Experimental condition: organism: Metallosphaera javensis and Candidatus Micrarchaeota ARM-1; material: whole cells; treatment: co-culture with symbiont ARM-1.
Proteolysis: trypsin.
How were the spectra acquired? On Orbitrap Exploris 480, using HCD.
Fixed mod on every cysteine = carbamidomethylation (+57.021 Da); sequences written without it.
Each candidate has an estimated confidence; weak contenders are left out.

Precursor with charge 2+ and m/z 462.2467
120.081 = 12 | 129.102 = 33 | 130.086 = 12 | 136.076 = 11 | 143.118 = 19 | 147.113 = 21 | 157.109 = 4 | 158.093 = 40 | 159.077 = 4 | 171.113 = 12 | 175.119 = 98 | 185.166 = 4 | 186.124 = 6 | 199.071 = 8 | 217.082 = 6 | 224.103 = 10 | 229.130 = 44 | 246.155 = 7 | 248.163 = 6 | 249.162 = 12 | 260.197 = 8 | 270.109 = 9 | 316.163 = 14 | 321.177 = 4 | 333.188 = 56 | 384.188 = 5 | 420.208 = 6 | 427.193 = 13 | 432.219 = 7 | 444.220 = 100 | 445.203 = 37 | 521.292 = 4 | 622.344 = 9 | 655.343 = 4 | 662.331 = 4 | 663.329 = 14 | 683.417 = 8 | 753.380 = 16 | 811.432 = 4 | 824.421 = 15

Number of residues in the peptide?
Number of residues: 9.

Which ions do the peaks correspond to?
147.113: y1, 321.177: y3, 521.292: y5, 622.344: y6, 753.380: y7, 824.421: y8, 171.113: b2, 129.102: y1-H2O, 130.086: y1-NH3, 143.118: a2

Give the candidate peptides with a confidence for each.
* VAMTSLSSK [almost certain, 99%]

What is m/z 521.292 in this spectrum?
You are looking at y5 at m/z 521.292, which corresponds to the last 5 residues (SLSSK), charge 1+.